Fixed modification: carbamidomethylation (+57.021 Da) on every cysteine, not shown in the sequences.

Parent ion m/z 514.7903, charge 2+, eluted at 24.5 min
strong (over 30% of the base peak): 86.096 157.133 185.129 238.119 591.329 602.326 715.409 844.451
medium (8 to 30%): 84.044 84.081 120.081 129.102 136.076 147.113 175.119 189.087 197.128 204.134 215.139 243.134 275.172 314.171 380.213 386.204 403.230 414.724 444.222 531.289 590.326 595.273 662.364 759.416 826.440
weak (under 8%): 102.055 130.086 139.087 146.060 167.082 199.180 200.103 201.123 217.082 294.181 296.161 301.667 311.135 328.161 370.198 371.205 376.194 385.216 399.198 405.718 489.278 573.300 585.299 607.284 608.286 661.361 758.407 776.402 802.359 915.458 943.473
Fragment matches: E-H2O immonium 84.044 | K-NH3 immonium 84.081 | L/I immonium 86.096 | E immonium 102.055 | y1-H2O 129.102 | y1-NH3 130.086 | y1 147.113 | a2 157.133 | b2 185.129 | AQ internal 200.103 | y2 204.134 | LE-CO internal 215.139 | LE internal 243.134 | y3 275.172 | b3-H2O 296.161 | y6++ 301.667 | b3 314.171 | AQQ internal 328.161 | y4-NH3 386.204 | AQQA internal 399.198 | y4 403.230 | y5 531.289 | y6-NH3 585.299 | y6 602.326 | y7 715.409 | y8-H2O 826.440 | y8 844.451
Proposed peptides:
  ALEIAQQAGK	confident
PTMs: none
Chemical formula: C44H77N13O15
Backbone bonds with an ion: 8 of 9
Protein match: Glutamate--glyoxylate aminotransferase 1 (KIW84_023070, A0A9D5BBN9)
Residues: 401-410
Species: Pisum sativum
Measured neutral mass: 1027.566 Da

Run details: Species of origin: Lathyrus oleraceus. The sample: material: chloroplast membrane fraction; extract: sucrose gradient membrane fraction, in-gel tryptic digest. Proteolysis was carried out with trypsin. The mass spectrometer was Orbitrap Eclipse.